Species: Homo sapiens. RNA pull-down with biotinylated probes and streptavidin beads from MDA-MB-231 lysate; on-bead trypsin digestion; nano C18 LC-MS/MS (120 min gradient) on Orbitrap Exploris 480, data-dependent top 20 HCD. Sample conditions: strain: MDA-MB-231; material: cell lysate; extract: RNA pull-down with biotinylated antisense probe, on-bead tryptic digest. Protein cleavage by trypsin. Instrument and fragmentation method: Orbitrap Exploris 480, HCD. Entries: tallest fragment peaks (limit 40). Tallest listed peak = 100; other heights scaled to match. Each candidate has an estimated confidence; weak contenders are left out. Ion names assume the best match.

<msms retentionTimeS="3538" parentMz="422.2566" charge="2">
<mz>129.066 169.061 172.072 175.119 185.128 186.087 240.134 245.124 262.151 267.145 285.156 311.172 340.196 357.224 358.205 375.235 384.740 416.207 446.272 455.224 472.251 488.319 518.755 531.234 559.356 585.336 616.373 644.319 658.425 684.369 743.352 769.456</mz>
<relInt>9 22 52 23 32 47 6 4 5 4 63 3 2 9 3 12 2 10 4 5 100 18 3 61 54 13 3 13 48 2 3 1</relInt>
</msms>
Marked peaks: 175.119: y1+ | 262.151: y2+ | 375.235: y3+ | 488.319: y4+ | 559.356: y5+ | 658.425: y6+ | 186.087: b2+ | 285.156: b3+ | 245.124: y2-NH3+ | 357.224: y3-H2O+ | 358.205: y3-NH3+ | 769.456: y7-NH3+ | 384.740: y7-H2O++ | 169.061: b2-NH3+ | 267.145: b3-H2O+ | 185.128: internal-AL
Call: GQVALLSR, 99%
Chemical formula: C36H66N12O11
Share of listed intensity explained: 54%
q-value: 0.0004
Protein match: F-box DNA helicase 1 (FBH1, Q8NFZ0)
Residues: 742-749
Precursor neutral mass: 842.499 Da
Order not shown by the fragments: G1-Q2